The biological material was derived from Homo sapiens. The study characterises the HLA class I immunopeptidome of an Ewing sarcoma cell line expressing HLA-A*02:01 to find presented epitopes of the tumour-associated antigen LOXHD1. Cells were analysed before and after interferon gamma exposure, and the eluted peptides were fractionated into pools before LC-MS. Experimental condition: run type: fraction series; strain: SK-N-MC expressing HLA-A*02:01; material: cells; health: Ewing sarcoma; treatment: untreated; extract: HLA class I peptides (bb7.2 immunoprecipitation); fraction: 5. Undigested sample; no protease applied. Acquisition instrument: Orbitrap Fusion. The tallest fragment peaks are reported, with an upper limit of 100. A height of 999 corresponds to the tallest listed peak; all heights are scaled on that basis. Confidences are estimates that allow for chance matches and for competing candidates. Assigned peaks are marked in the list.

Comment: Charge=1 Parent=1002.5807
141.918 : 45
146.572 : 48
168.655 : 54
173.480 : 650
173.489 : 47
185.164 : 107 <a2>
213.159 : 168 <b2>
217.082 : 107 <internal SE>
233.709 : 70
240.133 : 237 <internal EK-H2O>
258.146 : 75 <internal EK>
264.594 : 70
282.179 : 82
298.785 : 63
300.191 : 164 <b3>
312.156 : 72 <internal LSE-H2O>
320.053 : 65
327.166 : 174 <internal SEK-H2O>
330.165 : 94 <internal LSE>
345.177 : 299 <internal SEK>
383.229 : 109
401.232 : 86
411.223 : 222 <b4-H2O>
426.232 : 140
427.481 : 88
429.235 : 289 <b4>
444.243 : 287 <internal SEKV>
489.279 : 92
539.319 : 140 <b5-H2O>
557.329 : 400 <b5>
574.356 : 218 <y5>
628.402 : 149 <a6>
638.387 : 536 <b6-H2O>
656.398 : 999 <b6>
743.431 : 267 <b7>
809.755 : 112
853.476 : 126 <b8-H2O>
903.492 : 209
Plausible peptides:
* VLSEKVSQL | 0.99
Chemical formula: C44H79N11O15 | Precursor error: -2.3 ppm | Source protein: Dolichyl-diphosphooligosaccharide--protein glycosyltransferase subunit MAGT1 (MAGT1, Q9H0U3) | Protein's organism: Homo sapiens | Order not fixed by the main ion series: V1-L2, Q8-L9